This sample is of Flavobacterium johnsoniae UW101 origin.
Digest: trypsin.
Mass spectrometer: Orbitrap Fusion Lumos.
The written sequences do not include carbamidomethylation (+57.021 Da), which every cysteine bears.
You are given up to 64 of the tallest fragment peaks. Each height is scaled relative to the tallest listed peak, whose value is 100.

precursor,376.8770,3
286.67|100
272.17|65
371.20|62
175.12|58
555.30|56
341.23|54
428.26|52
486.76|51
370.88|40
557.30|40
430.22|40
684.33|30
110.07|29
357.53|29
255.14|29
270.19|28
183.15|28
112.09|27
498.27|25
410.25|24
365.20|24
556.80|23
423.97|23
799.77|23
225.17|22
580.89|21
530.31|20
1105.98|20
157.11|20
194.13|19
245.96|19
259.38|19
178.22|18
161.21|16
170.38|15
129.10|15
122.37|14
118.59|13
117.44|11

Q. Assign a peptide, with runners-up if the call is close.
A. RLASEGSRPR
Conf.: very high, 99%
Other contenders: nothing close

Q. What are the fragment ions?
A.
112.09 → imm R-NH3
157.11 → y1-H2O
175.12 → y1
255.14 → y2-NH3
270.19 → b2
272.17 → y2
286.67 → y5(2+)
341.23 → b3
370.88 → p-H2O(3+)
371.20 → p-NH3(3+)
410.25 → b4-H2O
428.26 → b4
430.22 → y8(2+)
486.76 → y9(2+)
498.27 → y4-NH3
555.30 → y5-NH3
557.30 → b5
684.33 → b7-NH3

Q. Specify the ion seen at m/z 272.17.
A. The ion y2 accounts for m/z 272.17: the last 2 residues (PR), charge 1+.

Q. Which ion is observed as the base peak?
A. m/z 286.67, ion y5(2+), the last 5 residues (GSRPR), charge 2+.

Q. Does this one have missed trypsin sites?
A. 1 left uncut: after R1.

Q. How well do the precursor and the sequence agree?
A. The deviation from the calculated m/z of 376.8793 is -6.0 ppm.